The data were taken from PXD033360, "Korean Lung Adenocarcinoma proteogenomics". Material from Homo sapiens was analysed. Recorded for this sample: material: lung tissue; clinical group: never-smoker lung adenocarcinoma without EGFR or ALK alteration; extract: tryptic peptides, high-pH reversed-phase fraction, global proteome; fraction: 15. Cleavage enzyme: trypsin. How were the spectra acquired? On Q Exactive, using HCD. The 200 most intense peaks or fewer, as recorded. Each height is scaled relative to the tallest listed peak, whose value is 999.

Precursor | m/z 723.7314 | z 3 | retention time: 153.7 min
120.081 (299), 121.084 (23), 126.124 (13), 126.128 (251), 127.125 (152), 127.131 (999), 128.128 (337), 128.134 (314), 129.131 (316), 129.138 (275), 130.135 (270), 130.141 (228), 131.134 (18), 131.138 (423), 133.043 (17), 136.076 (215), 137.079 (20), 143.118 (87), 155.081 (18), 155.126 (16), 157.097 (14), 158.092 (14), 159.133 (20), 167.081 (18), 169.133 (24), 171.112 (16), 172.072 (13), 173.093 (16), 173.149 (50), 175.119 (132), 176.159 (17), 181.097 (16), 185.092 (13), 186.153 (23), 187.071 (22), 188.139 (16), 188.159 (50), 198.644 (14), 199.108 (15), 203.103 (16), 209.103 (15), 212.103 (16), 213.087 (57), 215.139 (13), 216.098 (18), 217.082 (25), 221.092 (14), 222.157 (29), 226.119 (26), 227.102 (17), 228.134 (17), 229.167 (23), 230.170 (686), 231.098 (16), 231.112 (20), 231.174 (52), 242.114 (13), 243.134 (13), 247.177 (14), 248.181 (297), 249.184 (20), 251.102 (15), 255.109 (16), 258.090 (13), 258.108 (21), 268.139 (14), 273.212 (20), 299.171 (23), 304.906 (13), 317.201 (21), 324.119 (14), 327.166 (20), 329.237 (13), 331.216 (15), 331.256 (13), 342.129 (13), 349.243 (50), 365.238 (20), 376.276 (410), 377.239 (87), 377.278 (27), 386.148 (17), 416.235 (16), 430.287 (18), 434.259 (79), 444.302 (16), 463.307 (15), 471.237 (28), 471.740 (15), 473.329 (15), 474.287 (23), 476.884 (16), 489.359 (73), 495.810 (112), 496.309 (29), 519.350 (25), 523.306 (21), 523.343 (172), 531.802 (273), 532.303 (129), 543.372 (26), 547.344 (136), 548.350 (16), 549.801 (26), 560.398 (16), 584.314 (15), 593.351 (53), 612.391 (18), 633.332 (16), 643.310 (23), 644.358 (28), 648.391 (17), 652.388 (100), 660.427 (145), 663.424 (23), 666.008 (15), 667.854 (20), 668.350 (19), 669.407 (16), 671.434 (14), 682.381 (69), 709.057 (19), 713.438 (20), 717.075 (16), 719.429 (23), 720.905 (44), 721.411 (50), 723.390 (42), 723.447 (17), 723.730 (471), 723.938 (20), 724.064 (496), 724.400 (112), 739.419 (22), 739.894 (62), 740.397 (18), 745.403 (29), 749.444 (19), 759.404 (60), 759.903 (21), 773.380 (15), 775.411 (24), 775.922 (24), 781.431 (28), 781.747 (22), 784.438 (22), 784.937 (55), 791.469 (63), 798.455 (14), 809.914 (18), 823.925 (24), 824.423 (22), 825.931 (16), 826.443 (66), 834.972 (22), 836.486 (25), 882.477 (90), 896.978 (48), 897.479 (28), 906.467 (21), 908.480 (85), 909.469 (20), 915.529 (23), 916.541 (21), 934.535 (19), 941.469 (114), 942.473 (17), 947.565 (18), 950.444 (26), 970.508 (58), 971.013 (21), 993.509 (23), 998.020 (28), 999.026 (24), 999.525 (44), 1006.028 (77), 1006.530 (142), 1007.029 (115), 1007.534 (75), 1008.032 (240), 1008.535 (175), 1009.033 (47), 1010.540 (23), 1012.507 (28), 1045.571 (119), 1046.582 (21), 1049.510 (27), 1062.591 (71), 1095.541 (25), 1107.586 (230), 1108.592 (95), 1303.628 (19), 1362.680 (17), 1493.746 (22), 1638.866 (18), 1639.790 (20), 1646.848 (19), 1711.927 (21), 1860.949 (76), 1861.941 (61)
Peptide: [TMT6plex]-FGIIMRDPQTEEFK[TMT6plex], secure
Chemical formula: C93[13C]8H159N21[15N]2O27S
Monoisotopic mass: 2168.1706 Da
Error: +0.8 ppm
Share of listed intensity explained: 63%
Cleavages seen: 13 of 13
Source protein: 17S U2 SnRNP complex component HTATSF1 (HTATSF1, O43719)
Position in protein: 156-169
Precursor neutral mass: 2168.172 Da
Order taken from the database: none
Peak identities:
y1	376.276
y2	523.343
y3	652.388
y4	781.431
y5	882.477
y6	1010.540
y7	1107.586
y13^2+	896.978
b1	377.239
b2	434.259
b3	547.344
b4	660.427
b5	791.469
b6	947.565
b6^2+	474.287
b7	1062.591
b7^2+	531.802
b9^2+	644.358
b11^2+	759.404
b12	1646.848
b12^2+	823.925
y6-17	993.509
b7-17	1045.571
a1	349.243
a3	519.350
prec^3+	723.730
PQT internal	327.166
immonium F	120.081
tag ion	230.170
reporter	126.124
reporter	126.128
reporter	127.125
reporter	127.131
reporter	128.128
reporter	128.134
reporter	129.131
reporter	129.138
reporter	130.135
reporter	130.141
reporter	131.134
reporter	131.138
immonium F isotope	121.084
tag ion isotope	231.174
y1 isotope	377.278
b7^2+ isotope	532.303
b3 isotope	548.350
prec^3+ isotope	724.064
prec^3+ 2nd isotope	724.400
b11^2+ isotope	759.903
b12^2+ isotope	824.423
y13^2+ isotope	897.479
b7-17 isotope	1046.582
y7 isotope	1108.592